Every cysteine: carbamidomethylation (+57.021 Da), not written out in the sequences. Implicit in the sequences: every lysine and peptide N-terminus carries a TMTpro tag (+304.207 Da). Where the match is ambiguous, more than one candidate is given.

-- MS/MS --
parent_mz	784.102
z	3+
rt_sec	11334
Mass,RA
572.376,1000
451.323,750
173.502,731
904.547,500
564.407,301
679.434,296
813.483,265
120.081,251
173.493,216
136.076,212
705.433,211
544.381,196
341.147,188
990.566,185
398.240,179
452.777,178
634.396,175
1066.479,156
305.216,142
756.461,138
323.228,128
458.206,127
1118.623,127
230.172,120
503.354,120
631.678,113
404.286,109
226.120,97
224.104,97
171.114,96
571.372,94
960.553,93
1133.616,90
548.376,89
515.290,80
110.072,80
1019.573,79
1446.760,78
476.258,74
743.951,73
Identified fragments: y1+ (451.323), y2+ (564.407), y3+ (679.434), y5+ (904.547), y5++ (452.777), y6+ (1019.573), y7+ (1133.616), b3+ (572.376), b5+ (756.461), b6+ (813.483), b7+ (960.553), b9+ (1118.623), b12+ (1446.760), a3+ (544.381), int AV (171.114), int PQ (226.120), int DPQ (341.147), imm. F (120.081), tag ion (305.216)
First choice: GPLPSGFSAVNDPQDIK
P(correct): 99%
Other candidates: none in contention
Mods: only the fixed ones
Molecular formula: C93[13C]14H170N22[15N]4O32
Theoretical neutral mass: 2349.2826 Da
Matched intensity: 59%
Cleavages seen: 11 of 16
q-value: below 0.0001
Neutral mass: 2349.284 Da
Residues whose order the peaks leave open: G1-L3, P4-S5, S8-A9, P13-Q14

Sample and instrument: Organism: Mus musculus. Cells lysed in 2% SDS/TCEP buffer with protease and phosphatase inhibitors, boiled, clarified; protein digested and analysed by LC-MS/MS on an Orbitrap Fusion, likely isobaric-labelled multiplexes with peptide fractions. The digestion used trypsin. The mass spectrometer used was Orbitrap Fusion, with HCD as the fragmentation method.